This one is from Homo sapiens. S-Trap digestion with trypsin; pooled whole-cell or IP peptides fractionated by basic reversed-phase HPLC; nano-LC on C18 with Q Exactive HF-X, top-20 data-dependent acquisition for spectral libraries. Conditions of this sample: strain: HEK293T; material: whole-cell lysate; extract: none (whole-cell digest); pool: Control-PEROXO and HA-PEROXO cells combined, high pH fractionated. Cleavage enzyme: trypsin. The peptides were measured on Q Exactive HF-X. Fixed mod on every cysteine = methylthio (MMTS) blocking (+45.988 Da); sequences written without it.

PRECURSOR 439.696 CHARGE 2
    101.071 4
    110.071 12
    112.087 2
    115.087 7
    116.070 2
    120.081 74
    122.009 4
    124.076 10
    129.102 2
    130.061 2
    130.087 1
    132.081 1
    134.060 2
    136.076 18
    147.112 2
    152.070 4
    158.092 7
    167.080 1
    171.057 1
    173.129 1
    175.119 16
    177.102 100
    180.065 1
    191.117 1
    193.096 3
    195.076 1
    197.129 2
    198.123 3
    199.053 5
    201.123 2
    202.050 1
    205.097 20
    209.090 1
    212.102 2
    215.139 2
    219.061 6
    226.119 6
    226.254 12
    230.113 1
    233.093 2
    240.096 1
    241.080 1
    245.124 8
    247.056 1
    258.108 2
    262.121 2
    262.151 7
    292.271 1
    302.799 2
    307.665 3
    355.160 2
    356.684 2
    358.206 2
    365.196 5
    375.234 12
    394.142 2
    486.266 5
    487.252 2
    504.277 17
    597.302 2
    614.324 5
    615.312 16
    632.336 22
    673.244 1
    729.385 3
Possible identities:
1) CPQELSR (99%)
Elemental formula: C34H59N11O12S2
Monoisotopic mass: 877.3786 Da
Bond coverage: 6 of 6
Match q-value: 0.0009
Protein: Condensin complex subunit 1 (NCAPD2, Q15021)
Organism: Homo sapiens
Residues the ladder does not order: none
Fragment matches: y1 = 175.119 | y2 = 262.151 | y3 = 375.234 | y4 = 504.277 | y5 = 632.336 | y6 = 729.385 | y6^2 = 365.196 | b2 = 247.056 | y1-17 = 158.092 | y2-17 = 245.124 | y3-17 = 358.206 | y4-18 = 486.266 | y4-17 = 487.252 | y5-18 = 614.324 | y5-17 = 615.312 | y5-18^2 = 307.665 | y6-17^2 = 356.684 | a1 = 122.009 | a2 = 219.061 | internal PQE = 355.160 | immonium Q = 101.071 | immonium R-17 = 112.087